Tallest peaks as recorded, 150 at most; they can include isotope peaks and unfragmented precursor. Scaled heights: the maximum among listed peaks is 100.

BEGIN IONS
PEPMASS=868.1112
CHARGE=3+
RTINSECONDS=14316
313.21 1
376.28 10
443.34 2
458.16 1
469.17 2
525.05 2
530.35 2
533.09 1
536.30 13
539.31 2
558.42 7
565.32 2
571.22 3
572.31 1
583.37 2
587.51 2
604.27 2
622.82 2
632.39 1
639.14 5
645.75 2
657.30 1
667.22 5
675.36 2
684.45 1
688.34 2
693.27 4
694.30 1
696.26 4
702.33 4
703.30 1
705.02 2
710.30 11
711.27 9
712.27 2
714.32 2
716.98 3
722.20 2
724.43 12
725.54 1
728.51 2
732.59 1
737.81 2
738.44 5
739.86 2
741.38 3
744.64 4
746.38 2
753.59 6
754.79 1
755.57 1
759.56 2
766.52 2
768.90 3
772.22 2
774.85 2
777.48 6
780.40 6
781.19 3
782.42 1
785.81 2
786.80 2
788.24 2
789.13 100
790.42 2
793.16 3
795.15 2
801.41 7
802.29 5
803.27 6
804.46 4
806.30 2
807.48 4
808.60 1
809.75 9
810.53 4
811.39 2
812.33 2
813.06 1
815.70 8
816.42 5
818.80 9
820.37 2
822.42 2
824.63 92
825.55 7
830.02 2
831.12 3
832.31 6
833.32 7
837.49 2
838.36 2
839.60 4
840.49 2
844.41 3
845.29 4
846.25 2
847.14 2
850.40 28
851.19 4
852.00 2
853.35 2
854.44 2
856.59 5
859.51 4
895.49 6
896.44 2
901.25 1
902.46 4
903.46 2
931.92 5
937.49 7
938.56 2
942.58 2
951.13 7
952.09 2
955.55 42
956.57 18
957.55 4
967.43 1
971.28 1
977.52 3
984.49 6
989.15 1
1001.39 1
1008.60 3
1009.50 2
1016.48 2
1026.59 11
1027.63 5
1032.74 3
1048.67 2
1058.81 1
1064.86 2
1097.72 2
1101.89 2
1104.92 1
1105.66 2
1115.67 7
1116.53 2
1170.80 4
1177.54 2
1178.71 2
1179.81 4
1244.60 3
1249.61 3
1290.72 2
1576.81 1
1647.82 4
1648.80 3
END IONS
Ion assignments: y6 702.33, y6 iso1 703.30, b13²⁺ 789.13, y7 801.41, y7 iso1 802.29, b6 803.27, b6 iso1 804.46, b14²⁺ 824.63, b7 902.46, b7 iso1 903.46, y9-H2O 937.49, y9-H2O iso1 938.56, y9 955.55, y9 iso1 956.57, b8 1016.48, y10 1026.59, y10 iso1 1027.63, b10 1244.60, b14 1647.82, b14 iso1 1648.80
Suggested sequence: (tmt)-NVSTGDVNVEM(ox)NAAPGVDLTQLL
Match probability: 90%
Alternative assignments: nothing close
Formula: C107[13C]4H185N28[15N]O40S
Calculated monoisotopic mass: 2601.3159 Da
Precursor error: -1.6 ppm
Bond coverage: 8 of 22
Order not fixed by the main ion series: N1-D6, V9-E10, M11-A13, P15-G16, D18-L23

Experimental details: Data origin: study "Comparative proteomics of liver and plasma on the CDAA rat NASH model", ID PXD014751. The biological material was derived from Rattus norvegicus. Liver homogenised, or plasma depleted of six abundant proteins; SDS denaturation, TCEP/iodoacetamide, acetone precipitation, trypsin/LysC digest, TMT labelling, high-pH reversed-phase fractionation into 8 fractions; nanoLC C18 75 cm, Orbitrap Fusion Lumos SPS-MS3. Experimental condition: strain: Han Wistar (RjHan:WI); time: 12 weeks on diet; diet: CDAA and CSAA animals mixed in one TMT plex. Proteins were proteolysed with trypsin. MS2 spectra: CID, acquired on Orbitrap Fusion Lumos. Fragment masses are of low resolution, good to about 0.5 m/z.